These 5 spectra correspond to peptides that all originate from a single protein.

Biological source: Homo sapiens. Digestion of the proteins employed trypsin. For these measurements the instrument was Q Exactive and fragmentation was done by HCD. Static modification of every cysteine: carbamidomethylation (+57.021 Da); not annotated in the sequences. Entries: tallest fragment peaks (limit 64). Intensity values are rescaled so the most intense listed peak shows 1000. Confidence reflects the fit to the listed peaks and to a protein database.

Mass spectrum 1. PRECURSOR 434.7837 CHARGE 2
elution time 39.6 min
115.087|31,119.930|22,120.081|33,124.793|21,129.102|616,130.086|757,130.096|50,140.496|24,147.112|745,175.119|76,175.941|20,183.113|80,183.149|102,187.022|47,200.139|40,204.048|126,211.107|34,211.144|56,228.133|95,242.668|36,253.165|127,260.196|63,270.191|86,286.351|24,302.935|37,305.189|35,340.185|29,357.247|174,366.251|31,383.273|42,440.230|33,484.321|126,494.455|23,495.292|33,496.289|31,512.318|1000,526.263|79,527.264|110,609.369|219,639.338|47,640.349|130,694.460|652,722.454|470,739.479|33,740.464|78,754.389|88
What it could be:
1) LRLEPLK (confidence 99%)
Matched peaks: 129.102: y1-18 | 130.086: y1-17 | 147.112: y1 | 183.149: int(PL-28) | 211.144: int(PL) | 253.165: b2-17 | 260.196: y2 | 270.191: b2 | 305.189: b5^2 | 340.185: int(LEP) | 357.247: y3 | 366.251: b3-17 | 383.273: b3 | 484.321: a4 | 495.292: b4-17 | 496.289: int(RLEP) | 512.318: b4 | 609.369: b5 | 694.460: a6 | 722.454: b6

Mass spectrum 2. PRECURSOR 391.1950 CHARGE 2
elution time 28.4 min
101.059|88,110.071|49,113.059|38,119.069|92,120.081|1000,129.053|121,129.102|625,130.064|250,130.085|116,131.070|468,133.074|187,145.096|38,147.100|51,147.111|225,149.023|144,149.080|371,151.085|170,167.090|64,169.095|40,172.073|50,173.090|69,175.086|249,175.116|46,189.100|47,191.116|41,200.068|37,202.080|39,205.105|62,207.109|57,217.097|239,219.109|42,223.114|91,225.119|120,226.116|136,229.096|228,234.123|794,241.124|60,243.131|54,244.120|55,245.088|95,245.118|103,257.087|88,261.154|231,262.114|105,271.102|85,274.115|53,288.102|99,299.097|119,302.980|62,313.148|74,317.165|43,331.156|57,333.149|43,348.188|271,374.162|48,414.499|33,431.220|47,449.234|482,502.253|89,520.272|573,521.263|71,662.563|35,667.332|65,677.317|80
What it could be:
1) NFATSNK (confidence 99%)
Matched peaks: 120.081: immonium F | 129.102: y1-18 | 130.085: y1-17 | 145.096: int(AT-28) | 147.111: y1 | 173.090: int(AT) | 191.116: int(FA-28) | 202.080: int(SN) | 219.109: int(FA) | 225.119: y4^2 | 234.123: a2 | 245.088: b2-17 | 261.154: y2 | 262.114: b2 | 331.156: y3-17 | 333.149: b3 | 348.188: y3 | 374.162: int(ATSN) | 431.220: y4-18 | 449.234: y4 | 502.253: y5-18 | 520.272: y5 | 667.332: y6

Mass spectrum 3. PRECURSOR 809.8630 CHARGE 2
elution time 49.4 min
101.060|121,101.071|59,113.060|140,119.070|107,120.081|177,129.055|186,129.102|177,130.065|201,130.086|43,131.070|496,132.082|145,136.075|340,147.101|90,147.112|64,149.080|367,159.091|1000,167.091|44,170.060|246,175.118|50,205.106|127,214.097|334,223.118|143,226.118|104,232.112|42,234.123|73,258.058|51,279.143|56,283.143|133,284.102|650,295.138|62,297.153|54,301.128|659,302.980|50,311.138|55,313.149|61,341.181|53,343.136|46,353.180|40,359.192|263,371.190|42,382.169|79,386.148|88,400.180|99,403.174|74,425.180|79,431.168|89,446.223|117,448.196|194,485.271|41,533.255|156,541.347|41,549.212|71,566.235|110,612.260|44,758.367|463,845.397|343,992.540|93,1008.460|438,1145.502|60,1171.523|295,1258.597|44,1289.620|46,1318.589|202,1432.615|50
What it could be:
1) WNFYYSPQSSPDK (confidence 99%)
Matched peaks: 101.071: immonium Q | 120.081: immonium F | 129.102: y1-18 | 130.086: y1-17 | 136.075: immonium Y | 147.112: y1 | 159.091: immonium W | 226.118: int(PQ) | 283.143: int(FY-28) | 284.102: b2-17 | 295.138: int(SPQ-18) | 301.128: b2 | 311.138: int(FY) | 313.149: int(SPQ) | 341.181: y3-18 | 359.192: y3 | 400.180: int(SPQS) | 425.180: int(NFY) | 431.168: b3-17 | 446.223: y4 | 448.196: b3 | 533.255: y5 | 612.260: int(PQSSPD) | 758.367: y7 | 845.397: y8 | 1008.460: y9 | 1171.523: y10 | 1318.589: y11

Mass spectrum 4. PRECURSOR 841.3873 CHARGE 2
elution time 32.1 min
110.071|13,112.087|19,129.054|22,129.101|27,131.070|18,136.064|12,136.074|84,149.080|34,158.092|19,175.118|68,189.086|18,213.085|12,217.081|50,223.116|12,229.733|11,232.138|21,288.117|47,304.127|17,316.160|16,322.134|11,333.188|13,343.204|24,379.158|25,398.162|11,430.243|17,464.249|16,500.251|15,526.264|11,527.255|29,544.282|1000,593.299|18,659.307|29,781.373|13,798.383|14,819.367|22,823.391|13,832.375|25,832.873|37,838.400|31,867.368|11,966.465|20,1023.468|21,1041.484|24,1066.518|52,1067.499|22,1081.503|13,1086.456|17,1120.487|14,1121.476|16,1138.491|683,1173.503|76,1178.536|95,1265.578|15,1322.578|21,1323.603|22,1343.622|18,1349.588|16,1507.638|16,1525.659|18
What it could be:
1) GTYGLSCQRDPNTGR (confidence 99%)
Matched peaks: 112.087: immonium R-17 | 136.074: immonium Y | 158.092: y1-17 | 175.118: y1 | 213.085: int(DP) | 232.138: y2 | 304.127: b3-18 | 316.160: y3-17 | 322.134: b3 | 333.188: y3 | 379.158: b4 | 526.264: y5-18 | 527.255: y5-17 | 544.282: y5 | 659.307: y6 | 798.383: y7-17 | 832.375: precursor-18^2 | 832.873: precursor-17^2 | 867.368: b8 | 1023.468: b9 | 1086.456: y9-17 | 1120.487: b10-18 | 1121.476: b10-17 | 1138.491: b10 | 1173.503: y10-17 | 1343.622: y12-17 | 1349.588: b12 | 1507.638: b14
Another precursor seems to contribute: SEAAGSPDQGSTYSPAR [z=2] - 217.081: b2 | 288.117: b3 | 593.299: y5 | 838.400: y8 | 966.465: y9 | 1178.536: y11 | 1265.578: y12

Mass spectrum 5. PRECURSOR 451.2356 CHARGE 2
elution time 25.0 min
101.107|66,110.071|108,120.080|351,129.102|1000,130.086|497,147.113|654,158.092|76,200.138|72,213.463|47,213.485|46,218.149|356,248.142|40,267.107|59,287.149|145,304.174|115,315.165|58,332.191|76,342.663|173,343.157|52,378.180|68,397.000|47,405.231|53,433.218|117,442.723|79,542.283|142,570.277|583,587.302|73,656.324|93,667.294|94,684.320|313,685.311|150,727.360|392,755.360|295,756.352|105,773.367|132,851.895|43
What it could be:
1) FREHNAK (confidence 98%)
Matched peaks: 101.107: immonium K | 110.071: immonium H | 120.080: immonium F | 129.102: y1-18 | 130.086: y1-17 | 147.113: y1 | 200.138: y2-18 | 218.149: y2 | 267.107: int(EH) | 287.149: b2-17 | 304.174: b2 | 315.165: y3-17 | 332.191: y3 | 342.663: b5^2 | 378.180: b6^2 | 433.218: b3 | 442.723: precursor-17^2 | 542.283: a4 | 570.277: b4 | 656.324: a5 | 667.294: b5-17 | 684.320: b5 | 727.360: a6 | 755.360: b6

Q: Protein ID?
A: Apolipoprotein B-100 (APOB, P04114).